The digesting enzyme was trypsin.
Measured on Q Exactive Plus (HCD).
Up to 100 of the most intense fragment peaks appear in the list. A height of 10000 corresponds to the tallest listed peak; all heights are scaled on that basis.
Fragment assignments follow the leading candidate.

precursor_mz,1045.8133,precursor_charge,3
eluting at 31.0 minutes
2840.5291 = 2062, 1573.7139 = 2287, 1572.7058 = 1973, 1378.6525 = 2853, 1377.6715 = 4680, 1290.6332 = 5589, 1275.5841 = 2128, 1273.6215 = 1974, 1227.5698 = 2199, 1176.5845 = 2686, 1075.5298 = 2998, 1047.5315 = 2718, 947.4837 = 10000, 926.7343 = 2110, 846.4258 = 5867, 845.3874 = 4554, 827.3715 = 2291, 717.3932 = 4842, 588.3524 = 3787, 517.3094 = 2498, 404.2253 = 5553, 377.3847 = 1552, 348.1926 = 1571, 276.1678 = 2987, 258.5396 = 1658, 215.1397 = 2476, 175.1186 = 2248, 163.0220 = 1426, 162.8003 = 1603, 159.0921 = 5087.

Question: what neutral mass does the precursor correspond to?
It comes to 3134.418 Da, via (m/z − 1.00728) × 3.

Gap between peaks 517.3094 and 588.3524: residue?
The match is alanine (A): gap 71.0430, residue mass 71.0371.

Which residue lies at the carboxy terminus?
Arginine, written R.

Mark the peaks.
159.0921 (immonium W), 175.1186 (y1+), 215.1397 (a2+), 276.1678 (y2+), 404.2253 (y3+), 517.3094 (y4+), 588.3524 (y5+), 717.3932 (y6+), 827.3715 (b7-H2O+), 845.3874 (b7+), 846.4258 (y7+), 947.4837 (y8+), 1075.5298 (y9+), 1176.5845 (y10+), 1227.5698 (b11+), 1273.6215 (y11-NH3+), 1290.6332 (y11+), 1377.6715 (y12+), 1572.7058 (b14+), 1573.7139 (b14+ M+1)

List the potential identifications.
* EIEESKEPGVEDTEWSNTQTEEAIQTR	high

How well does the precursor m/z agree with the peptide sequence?
Using the theoretical m/z of 1045.8127, one obtains an error of +0.5 ppm.